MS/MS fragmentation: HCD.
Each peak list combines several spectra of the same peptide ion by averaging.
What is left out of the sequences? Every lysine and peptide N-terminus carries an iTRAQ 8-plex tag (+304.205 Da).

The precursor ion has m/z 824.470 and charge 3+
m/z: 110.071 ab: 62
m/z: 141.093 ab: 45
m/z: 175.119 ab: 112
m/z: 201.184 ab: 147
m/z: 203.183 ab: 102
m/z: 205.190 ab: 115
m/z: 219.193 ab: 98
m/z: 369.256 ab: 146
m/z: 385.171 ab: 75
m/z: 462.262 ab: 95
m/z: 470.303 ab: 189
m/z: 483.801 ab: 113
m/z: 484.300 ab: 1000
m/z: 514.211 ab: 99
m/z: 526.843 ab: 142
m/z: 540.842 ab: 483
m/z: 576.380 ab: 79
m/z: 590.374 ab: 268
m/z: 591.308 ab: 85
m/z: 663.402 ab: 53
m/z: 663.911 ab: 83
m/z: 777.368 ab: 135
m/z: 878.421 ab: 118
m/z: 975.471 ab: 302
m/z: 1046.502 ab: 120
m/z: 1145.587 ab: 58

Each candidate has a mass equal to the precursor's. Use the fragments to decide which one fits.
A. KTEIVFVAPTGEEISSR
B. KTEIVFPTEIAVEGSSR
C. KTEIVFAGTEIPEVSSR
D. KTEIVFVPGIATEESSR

It's A: KTEIVFVAPTGEEISSR. A count of matched b and y ions gives 13 for A, 7 for B, 7 for C and 8 for D.

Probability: 99%
Identified fragments: 175.119 is y1, 462.262 is y4, 591.308 is y5, 777.368 is y7, 878.421 is y8, 975.471 is y9, 1046.502 is y10, 1145.587 is y11, 369.256 is b1 2+, 484.300 is b3 2+, 540.842 is b4 2+, 590.374 is b5 2+, 663.911 is b6 2+, 385.171 is int(PTGE), 514.211 is int(PTGEE)